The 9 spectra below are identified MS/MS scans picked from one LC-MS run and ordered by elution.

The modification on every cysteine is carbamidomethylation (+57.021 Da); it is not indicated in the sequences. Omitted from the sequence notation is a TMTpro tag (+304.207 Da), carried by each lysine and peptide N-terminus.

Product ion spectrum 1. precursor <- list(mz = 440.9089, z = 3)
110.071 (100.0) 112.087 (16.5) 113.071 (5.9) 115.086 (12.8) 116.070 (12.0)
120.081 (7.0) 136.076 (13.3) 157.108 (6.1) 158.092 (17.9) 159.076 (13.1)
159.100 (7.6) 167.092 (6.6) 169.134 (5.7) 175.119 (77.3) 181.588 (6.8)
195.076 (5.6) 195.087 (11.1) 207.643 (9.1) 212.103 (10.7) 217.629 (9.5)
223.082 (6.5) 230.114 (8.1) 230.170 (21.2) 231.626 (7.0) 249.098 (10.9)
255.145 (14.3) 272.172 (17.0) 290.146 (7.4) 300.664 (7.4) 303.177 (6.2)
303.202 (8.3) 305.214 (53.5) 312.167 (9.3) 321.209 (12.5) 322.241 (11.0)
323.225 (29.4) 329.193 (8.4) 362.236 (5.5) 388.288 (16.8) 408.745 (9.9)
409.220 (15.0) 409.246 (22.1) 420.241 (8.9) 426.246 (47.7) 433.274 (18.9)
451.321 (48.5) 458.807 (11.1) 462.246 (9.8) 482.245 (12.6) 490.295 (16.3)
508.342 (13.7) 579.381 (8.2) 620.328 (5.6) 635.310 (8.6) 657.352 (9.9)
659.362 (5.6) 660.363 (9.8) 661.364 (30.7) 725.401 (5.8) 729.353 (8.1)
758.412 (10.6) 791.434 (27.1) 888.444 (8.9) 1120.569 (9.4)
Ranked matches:
* QGPNGHPGPR - 99%
Species: Mus musculus | Order not shown by the fragments: P3-N4
Fragment annotation: imm(H) 110.071, y1 175.119, whole tag 305.214, y4 426.246, b1 433.274, y1-NH3 158.092, y2 272.172, imm(R-NH3) 112.087, b2 490.295, y4-NH3 409.220, y2-NH3 255.145, b5 758.412, y3-NH3 312.167, y9 888.444, y3 329.193, y1-H2O 157.108, y6 620.328

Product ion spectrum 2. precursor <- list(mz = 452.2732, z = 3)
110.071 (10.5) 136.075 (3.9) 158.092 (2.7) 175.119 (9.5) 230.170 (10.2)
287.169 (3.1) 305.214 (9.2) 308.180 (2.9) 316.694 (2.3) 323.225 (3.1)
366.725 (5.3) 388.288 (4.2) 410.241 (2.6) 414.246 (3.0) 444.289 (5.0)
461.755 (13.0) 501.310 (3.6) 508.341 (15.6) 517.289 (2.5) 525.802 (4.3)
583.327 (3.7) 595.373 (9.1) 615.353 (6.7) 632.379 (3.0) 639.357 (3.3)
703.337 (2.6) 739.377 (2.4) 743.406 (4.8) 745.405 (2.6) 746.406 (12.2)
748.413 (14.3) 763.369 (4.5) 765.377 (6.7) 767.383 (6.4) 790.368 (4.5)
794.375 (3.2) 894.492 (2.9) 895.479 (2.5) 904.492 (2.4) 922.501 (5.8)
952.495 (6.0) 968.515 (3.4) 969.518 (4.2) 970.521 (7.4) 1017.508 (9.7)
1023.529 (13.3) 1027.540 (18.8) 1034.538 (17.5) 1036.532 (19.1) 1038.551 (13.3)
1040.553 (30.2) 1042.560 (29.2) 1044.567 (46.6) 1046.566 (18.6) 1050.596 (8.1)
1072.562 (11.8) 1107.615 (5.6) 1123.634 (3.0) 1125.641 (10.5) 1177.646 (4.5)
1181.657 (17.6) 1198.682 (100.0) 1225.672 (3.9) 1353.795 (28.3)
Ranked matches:
* RGNQSGK - 90%
Species: Mus musculus | Order not shown by the fragments: G2-N3
Fragment annotation: y2 508.341, whole tag 305.214, y3 595.373, b3-NH3 615.353, b4-NH3 743.406, b2-NH3 501.310, b3 632.379, b3-NH3²⁺ 308.180, y6 894.492, b6 904.492, b3²⁺ 316.694

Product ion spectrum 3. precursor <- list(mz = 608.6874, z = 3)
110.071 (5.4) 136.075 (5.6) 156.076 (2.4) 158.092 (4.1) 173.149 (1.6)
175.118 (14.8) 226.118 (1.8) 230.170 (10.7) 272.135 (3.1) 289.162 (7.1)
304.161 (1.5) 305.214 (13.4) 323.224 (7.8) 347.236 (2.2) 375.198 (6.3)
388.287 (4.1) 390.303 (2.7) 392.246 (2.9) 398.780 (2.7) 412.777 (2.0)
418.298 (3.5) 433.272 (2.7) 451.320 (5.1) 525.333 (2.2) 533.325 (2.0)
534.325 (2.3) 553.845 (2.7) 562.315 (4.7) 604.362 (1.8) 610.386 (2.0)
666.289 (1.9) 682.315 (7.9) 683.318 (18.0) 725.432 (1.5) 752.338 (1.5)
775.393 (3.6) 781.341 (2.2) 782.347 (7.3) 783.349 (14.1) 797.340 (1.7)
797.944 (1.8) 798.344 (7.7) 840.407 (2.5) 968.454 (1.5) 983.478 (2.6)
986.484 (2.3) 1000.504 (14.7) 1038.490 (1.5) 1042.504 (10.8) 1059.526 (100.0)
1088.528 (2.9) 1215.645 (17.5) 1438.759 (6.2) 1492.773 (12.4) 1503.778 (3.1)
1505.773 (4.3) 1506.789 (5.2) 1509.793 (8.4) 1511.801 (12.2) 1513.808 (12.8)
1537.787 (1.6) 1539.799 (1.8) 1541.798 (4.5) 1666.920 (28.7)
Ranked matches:
* SKPQGLTEAER - 90%
Species: Mus musculus | Order not shown by the fragments: P3-Q4, T7-E8
Fragment annotation: y1 175.118, y9 1000.504, whole tag 305.214, y3 375.198, y1-NH3 158.092, y7 775.393, b1 392.246, b5²⁺ 553.845, y9-NH3 983.478, b4²⁺ 525.333, b6²⁺ 610.386, b2²⁺ 412.777, b8²⁺ 725.432, y2 304.161

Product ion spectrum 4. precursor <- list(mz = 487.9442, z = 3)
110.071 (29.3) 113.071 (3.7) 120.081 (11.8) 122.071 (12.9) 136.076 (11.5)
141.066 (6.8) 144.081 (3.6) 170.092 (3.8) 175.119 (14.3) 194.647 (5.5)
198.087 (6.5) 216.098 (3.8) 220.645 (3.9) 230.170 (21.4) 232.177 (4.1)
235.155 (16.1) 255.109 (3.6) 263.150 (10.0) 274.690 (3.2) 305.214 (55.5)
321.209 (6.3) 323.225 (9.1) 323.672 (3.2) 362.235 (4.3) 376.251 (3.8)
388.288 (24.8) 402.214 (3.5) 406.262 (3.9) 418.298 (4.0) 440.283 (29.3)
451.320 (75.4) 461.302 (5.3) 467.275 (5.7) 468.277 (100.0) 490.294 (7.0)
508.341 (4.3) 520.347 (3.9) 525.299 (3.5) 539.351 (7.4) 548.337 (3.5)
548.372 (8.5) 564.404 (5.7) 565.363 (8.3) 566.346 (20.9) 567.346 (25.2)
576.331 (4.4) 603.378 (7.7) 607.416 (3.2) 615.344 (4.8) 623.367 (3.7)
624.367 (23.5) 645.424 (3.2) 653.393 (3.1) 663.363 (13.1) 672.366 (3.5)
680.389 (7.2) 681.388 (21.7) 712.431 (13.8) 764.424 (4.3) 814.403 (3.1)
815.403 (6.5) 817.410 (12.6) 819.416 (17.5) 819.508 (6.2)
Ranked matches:
* YVGGTNDK - 99%
Species: Mus musculus | Order not shown by the fragments: none
Fragment annotation: b1 468.277, y1 451.320, whole tag 305.214, a1 440.283, b2 567.346, b3 624.367, b4 681.388, y2 566.346, y3-NH3 663.363, imm(Y) 136.076, a2 539.351, y3 680.389, TN-H2O internal 198.087, b5-H2O 764.424, TN internal 216.098, y2-H2O 548.337, a4 653.393

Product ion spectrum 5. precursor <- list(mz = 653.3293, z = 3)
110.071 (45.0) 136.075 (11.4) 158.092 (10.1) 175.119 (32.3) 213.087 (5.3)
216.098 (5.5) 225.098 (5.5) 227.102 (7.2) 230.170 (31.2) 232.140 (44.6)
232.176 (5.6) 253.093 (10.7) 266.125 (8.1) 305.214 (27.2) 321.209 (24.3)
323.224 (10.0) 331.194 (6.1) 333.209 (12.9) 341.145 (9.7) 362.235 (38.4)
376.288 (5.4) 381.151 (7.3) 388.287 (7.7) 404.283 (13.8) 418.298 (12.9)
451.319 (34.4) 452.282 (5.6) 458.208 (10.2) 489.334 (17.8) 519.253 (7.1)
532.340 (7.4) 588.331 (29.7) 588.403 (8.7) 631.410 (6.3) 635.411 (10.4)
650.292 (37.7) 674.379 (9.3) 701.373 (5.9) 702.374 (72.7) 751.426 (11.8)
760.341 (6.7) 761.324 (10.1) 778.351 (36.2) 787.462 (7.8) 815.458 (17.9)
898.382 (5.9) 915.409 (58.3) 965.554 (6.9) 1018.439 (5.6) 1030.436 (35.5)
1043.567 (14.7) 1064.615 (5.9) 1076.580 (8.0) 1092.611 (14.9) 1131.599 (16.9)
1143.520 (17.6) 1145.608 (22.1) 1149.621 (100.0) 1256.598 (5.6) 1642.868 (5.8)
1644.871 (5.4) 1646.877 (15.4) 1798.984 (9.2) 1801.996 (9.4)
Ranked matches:
* GPENLLDHQMNTER - 99%
Species: Mus musculus | Order not shown by the fragments: P2-E3, N11-E13
Fragment annotation: b4 702.374, y7 915.409, imm(H) 110.071, b1 362.235, y5 650.292, y6 778.351, y8 1030.436, y1 175.119, b3 588.331, whole tag 305.214, b5 815.458, y9 1143.520, b7 1043.567, DH internal 253.093, y7²⁺ 458.208, y1-NH3 158.092, y6-NH3 761.324, PEN internal 341.145, a4 674.379, HQ internal 266.125, a5 787.462, DHQ internal 381.151, PE internal 227.102, y4 519.253, y6-H2O 760.341, y7-NH3 898.382, y10 1256.598, DH-CO internal 225.098, NT internal 216.098

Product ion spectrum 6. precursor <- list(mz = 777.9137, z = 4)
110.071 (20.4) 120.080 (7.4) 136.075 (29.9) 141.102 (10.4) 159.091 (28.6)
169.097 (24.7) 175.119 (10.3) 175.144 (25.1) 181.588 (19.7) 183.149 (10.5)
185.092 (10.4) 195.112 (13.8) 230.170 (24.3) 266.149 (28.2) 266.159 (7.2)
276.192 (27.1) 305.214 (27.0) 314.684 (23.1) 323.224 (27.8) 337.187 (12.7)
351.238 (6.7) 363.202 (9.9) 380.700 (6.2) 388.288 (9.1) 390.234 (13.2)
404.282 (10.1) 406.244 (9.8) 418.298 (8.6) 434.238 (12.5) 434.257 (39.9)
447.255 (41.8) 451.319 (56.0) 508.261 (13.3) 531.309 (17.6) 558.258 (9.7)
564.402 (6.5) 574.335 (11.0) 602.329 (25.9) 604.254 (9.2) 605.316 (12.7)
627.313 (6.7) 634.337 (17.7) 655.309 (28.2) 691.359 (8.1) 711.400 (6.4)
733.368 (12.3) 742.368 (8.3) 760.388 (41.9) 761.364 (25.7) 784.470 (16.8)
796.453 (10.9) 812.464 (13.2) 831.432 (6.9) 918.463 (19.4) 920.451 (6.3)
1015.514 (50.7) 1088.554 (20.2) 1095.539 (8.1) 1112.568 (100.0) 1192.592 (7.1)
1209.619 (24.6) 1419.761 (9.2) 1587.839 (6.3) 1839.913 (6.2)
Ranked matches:
* EPPPAYEPPAPAPAPLPPPSAPSVQSSR - 90%
Order not shown by the fragments: P3-A5, Y6-E7, P8-A12, P13-A14, P15-L16, P22-S27
Fragment annotation: y11 1112.568, y10 1015.514, y7 760.388, b1 434.257, imm(Y) 136.075, PPPAYE internal 655.309, PPA internal 266.149, whole tag 305.214, y12 1209.619, b7 1088.554, y9 918.463, b2 531.309, y10²⁺ 508.261, y12²⁺ 605.316, PAPA internal 337.187, PPAPA internal 434.238, b5 796.453, y1 175.119, PPPA internal 363.202, PPAYE internal 558.258, y14 1419.761, y11-NH3 1095.539, y12-NH3 1192.592, y8 831.432, y16 1587.839, y7²⁺ 380.700

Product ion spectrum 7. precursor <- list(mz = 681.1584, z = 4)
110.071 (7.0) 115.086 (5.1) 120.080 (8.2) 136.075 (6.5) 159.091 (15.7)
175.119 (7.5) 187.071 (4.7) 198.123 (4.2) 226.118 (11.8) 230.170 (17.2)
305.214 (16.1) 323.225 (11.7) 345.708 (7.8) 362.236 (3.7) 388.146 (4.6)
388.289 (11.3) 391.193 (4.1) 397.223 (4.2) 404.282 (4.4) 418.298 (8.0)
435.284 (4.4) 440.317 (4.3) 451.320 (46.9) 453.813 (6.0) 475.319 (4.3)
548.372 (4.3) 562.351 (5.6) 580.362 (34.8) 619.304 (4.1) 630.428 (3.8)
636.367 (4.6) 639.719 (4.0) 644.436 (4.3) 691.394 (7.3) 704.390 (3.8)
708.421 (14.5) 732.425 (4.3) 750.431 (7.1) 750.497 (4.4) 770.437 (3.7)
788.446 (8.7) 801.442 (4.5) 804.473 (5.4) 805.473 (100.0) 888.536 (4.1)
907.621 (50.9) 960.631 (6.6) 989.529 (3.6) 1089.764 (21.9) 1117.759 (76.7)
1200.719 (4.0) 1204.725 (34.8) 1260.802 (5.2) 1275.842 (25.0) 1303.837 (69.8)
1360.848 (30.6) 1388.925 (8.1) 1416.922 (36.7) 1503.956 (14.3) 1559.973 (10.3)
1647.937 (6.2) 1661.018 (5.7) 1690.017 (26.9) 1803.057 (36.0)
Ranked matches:
* GIKPIWISGENIPQEK - 99%
Order not shown by the fragments: P4-I5, G9-E10, N11-I12
Fragment annotation: y4 805.473, b5 1117.759, b6 1303.837, b3 907.621, y1 451.320, b7 1416.922, y2 580.362, b10 1690.017, a6 1275.842, a5 1089.764, whole tag 305.214, imm(W) 159.091, y3 708.421, b8 1503.956, PQ internal 226.118, y4-NH3 788.446, a7 1388.925, y3-H2O²⁺ 345.708, y3-NH3 691.394, y2-H2O 562.351, GE internal 187.071, SGEN internal 388.146, b2 475.319, PQ-CO internal 198.123, PIW internal 397.223, b1 362.236

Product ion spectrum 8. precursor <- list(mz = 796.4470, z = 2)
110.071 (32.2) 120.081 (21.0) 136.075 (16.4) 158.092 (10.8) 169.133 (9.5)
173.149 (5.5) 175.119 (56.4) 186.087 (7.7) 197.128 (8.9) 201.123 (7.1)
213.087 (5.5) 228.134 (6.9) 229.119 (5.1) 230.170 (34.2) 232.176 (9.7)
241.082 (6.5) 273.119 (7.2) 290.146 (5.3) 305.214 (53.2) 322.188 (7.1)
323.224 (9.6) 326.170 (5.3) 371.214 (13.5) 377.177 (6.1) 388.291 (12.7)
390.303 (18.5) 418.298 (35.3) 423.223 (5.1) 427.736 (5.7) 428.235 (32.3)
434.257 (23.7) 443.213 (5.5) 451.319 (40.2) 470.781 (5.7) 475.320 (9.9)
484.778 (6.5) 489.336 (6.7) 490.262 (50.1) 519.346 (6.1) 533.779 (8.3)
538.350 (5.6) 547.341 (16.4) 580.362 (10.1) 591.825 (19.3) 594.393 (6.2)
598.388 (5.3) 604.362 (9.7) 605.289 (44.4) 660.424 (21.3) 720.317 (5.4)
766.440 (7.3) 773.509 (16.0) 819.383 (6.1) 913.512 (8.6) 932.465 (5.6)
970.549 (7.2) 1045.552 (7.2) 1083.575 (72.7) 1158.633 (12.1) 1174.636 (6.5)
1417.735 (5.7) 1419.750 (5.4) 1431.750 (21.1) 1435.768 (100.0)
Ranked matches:
* EIILVDDLSDR - 99%
Species: Mus musculus | Order not shown by the fragments: none
Fragment annotation: y1 175.119, whole tag 305.214, y4 490.262, y5 605.289, b1 434.257, b3 660.424, b2 547.341, b4 773.509, y10 1158.633, y1-NH3 158.092, y9 1045.552, y2-NH3 273.119, a2 519.346, y3 377.177, y7 819.383, y8 932.465, LVDD internal 443.213, y6 720.317, y2 290.146
Probable co-eluting peptide: IGFGSFVEK/2 at m/z 796.47, with y1 451.319, b2 475.320, y2 580.362, b5 766.440, b6 913.512, y6 970.549, y8 1174.636

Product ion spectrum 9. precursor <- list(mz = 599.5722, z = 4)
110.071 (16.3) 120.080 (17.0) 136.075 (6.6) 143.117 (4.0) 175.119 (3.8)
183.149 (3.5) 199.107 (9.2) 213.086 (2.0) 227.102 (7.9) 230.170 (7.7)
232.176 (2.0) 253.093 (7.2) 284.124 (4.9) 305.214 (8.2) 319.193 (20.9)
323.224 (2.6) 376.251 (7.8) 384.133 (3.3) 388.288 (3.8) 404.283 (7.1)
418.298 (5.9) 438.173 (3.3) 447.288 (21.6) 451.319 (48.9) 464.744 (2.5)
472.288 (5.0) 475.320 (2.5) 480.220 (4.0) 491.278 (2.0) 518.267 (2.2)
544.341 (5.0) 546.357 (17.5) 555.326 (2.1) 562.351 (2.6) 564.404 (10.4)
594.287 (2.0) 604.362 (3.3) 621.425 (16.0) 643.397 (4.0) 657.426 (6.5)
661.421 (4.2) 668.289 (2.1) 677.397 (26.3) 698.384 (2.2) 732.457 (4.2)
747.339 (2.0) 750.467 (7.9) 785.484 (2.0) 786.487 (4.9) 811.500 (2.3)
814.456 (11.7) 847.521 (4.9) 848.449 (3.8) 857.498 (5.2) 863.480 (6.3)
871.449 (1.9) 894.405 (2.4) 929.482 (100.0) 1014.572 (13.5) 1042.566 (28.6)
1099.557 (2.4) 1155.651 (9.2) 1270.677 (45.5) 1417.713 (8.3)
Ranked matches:
* AAVMHDILDM[Oxidation]MPEGIK - 90%
* AAVMHDILDMM[Oxidation]PEGIK - 10%
Localization is not certain.
Species: Mus musculus | Order not shown by the fragments: none
Fragment annotation (first sequence): b6 929.482, y1 451.319, b9 1270.677, b7 1042.566, b4 677.397, b2 447.288, b3 546.357, imm(H) 110.071, y3 621.425, a7 1014.572, b5 814.456, y2 564.404, PE-CO internal 199.107, b8 1155.651, b10 1417.713, whole tag 305.214, PE internal 227.102, y4 750.467, b1 376.251, HD internal 253.093, PEG internal 284.124, y5 847.521, y4-H2O 732.457, MHD internal 384.133
Probable co-eluting peptide: AAPLAGFGYGLPISR/3 at m/z 598.68, with y1 175.119, y4 472.288, b3 544.341, b4 657.426, b6 785.484

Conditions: Origin (species): Mus musculus. The sample: material: chondrocytes; extract: total protein (unenriched); fraction: 06. Protein cleavage by trypsin. Measured on Orbitrap Fusion Lumos.